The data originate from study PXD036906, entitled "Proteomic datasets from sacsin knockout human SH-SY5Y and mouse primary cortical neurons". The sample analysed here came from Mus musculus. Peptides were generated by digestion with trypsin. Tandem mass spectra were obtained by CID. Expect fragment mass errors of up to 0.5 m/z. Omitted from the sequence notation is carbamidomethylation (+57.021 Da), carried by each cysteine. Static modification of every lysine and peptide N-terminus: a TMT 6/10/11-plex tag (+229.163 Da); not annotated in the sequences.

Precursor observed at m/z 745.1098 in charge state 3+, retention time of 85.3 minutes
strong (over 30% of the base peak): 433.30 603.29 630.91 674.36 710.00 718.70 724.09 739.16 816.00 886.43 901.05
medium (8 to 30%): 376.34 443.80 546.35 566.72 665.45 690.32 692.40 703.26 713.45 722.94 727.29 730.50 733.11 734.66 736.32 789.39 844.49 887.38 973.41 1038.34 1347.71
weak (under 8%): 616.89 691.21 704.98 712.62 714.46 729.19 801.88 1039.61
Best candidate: KLTTTEQSPWGLGK (99%)
Molecular formula: C93[13C]12H172N21[15N]3O28
Calculated monoisotopic mass: 2232.3087 Da
Share of listed intensity explained: 62%
Protein: Histone-lysine N-methyltransferase, H3 lysine-36 specific (Nsd1, O88491)
Location: 2509-2522
Species: Mus musculus
Precursor neutral mass: 2232.308 Da
Stretches of unproven order: K1-E6
Fragment annotation: 376.34 (y1) | 433.30 (y2) | 546.35 (y3) | 603.29 (y4) | 789.39 (y5) | 886.43 (y6) | 443.80 (y6(2+)) | 973.41 (y7) | 566.72 (b6(2+)) | 630.91 (b7(2+)) | 1347.71 (b8) | 674.36 (b8(2+)) | 722.94 (b9(2+)) | 816.00 (b10(2+)) | 844.49 (b11(2+)) | 901.05 (b12(2+)) | 665.45 (b8-18(2+)) | 739.16 (prec-18(3+)) | 887.38 (y6 13C)